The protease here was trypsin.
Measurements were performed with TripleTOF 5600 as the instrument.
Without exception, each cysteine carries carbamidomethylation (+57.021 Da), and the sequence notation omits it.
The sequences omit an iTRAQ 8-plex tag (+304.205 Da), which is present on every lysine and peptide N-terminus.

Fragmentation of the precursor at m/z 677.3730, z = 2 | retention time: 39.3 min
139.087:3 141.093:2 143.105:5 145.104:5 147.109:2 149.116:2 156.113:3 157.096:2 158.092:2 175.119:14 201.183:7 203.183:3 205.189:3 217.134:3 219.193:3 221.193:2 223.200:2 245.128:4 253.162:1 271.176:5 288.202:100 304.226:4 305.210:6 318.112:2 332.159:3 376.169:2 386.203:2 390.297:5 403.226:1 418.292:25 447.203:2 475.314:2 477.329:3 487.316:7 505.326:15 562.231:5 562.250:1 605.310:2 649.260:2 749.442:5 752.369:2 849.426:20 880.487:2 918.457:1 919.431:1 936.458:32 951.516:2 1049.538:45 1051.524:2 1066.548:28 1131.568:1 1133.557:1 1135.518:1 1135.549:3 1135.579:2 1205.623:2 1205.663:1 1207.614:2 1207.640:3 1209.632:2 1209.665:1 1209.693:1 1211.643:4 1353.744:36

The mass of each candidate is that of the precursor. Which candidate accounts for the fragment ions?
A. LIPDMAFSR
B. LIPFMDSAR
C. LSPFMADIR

The answer is C, LSPFMADIR. b and y ions that find a matching peak: 3 for A, 3 for B and 13 for C.

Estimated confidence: 99%
Explained peaks: 175.119 is y1 | 288.202 is y2 | 403.226 is y3 | 605.310 is y5 | 752.369 is y6 | 849.426 is y7 | 936.458 is y8 | 418.292 is b1 | 505.326 is b2 | 749.442 is b4 | 880.487 is b5 | 951.516 is b6 | 1066.548 is b7 | 158.092 is y1-NH3 | 271.176 is y2-NH3 | 386.203 is y3-NH3 | 918.457 is y8-H2O | 919.431 is y8-NH3 | 487.316 is b2-H2O | 390.297 is a1 | 477.329 is a2 | 1353.744 is precursor | 217.134 is internal PF-CO | 245.128 is internal PF | 318.112 is internal MAD | 332.159 is internal SPF | 376.169 is internal PFM | 447.203 is internal PFMA | 562.231 is internal PFMAD | 305.210 is tag ion